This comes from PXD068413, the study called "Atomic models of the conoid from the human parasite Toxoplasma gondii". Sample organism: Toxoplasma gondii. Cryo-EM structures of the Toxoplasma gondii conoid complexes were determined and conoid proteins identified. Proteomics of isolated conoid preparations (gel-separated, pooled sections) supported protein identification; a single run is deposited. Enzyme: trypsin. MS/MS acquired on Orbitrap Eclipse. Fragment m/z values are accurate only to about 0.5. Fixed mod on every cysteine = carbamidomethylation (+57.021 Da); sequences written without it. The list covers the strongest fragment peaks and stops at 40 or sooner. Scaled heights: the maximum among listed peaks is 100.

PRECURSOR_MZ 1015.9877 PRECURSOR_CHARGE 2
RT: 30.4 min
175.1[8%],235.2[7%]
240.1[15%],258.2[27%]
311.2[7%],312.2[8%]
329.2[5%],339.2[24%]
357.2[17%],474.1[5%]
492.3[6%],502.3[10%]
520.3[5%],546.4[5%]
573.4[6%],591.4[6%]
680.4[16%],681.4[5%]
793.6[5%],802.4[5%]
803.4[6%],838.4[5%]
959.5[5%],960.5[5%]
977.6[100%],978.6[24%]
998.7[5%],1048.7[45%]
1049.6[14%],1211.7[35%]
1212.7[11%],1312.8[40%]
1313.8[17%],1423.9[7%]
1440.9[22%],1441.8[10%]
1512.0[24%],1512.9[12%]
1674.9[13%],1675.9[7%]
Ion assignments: 175.1 y1 | 240.1 b2-H2O | 258.2 b2 | 312.2 y2 | 329.2 a3 | 339.2 b3-H2O | 357.2 b3 | 492.3 a4 | 502.3 b4-H2O | 520.3 b4 | 573.4 b5-H2O | 591.4 b5 | 680.4 y6 | 681.4 y6+i | 793.6 y7 | 802.4 b7-H2O | 803.4 b7-NH3 | 838.4 y15^2 | 959.5 y9-H2O | 960.5 y9-NH3 | 977.6 y9 | 978.6 y9+i | 1048.7 y10 | 1049.6 y10+i | 1211.7 y11 | 1212.7 y11+i | 1312.8 y12 | 1313.8 y12+i | 1423.9 y13-NH3 | 1440.9 y13 | 1441.8 y13+i | 1512.0 y14 | 1512.9 y14+i | 1674.9 y15 | 1675.9 y15+i
Peptide candidates: {"EQVYAQTYAPSLGSSHHR": 0.99}
Mods: none | Molecular formula: C88H131N27O29 | Calculated mass: 2029.9606 Da | Mass error: +0.1 ppm | Explained intensity: 95% | Bond coverage: 12 of 17 | Source protein: Uncharacterized protein (TGME49_272520, S8F506) | Position in protein: 92-109 | Species: Toxoplasma gondii | Observed mass: 2029.961 Da